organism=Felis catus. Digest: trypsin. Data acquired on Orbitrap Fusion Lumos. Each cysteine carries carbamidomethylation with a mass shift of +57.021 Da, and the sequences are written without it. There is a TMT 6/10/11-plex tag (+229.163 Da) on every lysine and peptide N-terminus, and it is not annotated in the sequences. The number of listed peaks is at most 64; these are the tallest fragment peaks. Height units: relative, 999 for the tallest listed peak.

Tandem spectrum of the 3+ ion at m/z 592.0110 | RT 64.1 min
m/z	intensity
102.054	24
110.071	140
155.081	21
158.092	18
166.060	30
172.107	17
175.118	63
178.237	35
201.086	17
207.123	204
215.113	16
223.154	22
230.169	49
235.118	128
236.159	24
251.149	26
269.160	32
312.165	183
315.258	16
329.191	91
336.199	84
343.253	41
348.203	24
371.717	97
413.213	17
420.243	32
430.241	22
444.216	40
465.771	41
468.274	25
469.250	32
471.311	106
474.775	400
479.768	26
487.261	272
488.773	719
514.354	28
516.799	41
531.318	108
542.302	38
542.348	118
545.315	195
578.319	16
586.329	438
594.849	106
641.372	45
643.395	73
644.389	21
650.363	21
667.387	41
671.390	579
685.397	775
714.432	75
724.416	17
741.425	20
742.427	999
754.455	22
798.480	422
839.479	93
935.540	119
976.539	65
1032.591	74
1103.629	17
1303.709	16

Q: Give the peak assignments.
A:
102.054 → Imm-E
110.071 → Imm-H
155.081 → internal PG
158.092 → y1-NH3
175.118 → y1
201.086 → internal AE
207.123 → internal PH-CO
215.113 → y2-NH3
223.154 → internal HI-CO
230.169 → intact tag
235.118 → internal PH
251.149 → internal HI
312.165 → y3-NH3
315.258 → a1
329.191 → y3
343.253 → b1
348.203 → internal PHI
413.213 → y4-NH3
430.241 → y4
468.274 → y9^2+
469.250 → y5-H2O
471.311 → b2
479.768 → b7-H2O^2+
487.261 → y5
488.773 → b7^2+
514.354 → a3
516.799 → y10^2+
542.348 → b3
545.315 → b8^2+
586.329 → y6
594.849 → b9^2+
643.395 → a4
644.389 → b10^2+
667.387 → y7-H2O
671.390 → b4
685.397 → y7
714.432 → a5
724.416 → b5-H2O
742.427 → b5
798.480 → y8
839.479 → b6
935.540 → y9
976.539 → b7
1032.591 → y10
1103.629 → y11
1303.709 → y13

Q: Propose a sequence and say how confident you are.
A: {"LQAEAPHIVVGTPGR": "very strong"}

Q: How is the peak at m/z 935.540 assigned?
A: Identity of m/z 935.540: y9 - the last 9 residues (HIVVGTPGR), charge 1+.

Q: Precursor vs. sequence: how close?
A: From the calculated m/z, 592.0106, an error of +0.7 ppm follows.